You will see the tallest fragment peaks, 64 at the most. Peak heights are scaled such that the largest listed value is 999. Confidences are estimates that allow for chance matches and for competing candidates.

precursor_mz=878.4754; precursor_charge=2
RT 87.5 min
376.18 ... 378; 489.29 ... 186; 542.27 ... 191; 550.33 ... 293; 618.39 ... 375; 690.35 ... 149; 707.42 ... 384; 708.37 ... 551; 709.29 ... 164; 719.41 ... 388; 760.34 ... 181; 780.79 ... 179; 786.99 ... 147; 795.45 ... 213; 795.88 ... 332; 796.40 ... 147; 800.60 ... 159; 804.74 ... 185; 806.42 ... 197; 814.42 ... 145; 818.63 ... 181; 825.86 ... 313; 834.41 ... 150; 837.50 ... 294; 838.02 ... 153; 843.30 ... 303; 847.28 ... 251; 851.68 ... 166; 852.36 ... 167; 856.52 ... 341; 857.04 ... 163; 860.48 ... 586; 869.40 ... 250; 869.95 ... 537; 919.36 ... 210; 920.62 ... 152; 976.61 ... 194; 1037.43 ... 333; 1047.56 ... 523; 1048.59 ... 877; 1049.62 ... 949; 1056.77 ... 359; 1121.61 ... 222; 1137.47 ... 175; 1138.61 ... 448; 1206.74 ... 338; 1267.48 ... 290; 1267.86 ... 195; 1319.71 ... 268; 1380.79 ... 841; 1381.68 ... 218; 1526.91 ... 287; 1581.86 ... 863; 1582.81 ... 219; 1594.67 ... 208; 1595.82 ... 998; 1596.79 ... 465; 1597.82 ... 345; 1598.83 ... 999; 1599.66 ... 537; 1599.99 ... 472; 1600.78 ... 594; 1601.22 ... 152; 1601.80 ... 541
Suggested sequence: [TMTpro]-ALETSLGTELFDR
Assignment confidence: high
Chemical formula: C71[13C]7H127N17[15N]2O26
Bond coverage: 10 of 12
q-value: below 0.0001
Organism: Streptomyces formicae
Identified fragments: 550.33 (y4), 837.50 (y7), 1037.43 (y9), 1138.61 (y10), 1267.48 (y11), 1380.79 (y12), 376.18 (b1), 489.29 (b2), 618.39 (b3), 719.41 (b4), 806.42 (b5), 919.36 (b6), 976.61 (b7), 1206.74 (b9), 1319.71 (b10), 1581.86 (b12), 1121.61 (y10-NH3), 869.40 (parent-H2O^2), 1381.68 (y12+i), 1582.81 (b12+i)

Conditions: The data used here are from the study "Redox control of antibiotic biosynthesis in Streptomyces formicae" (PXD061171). The origin of the sample is Streptomyces formicae. Proteolysis: trypsin. Setup: Orbitrap Eclipse, CID. Fragment tolerance: 0.5 m/z.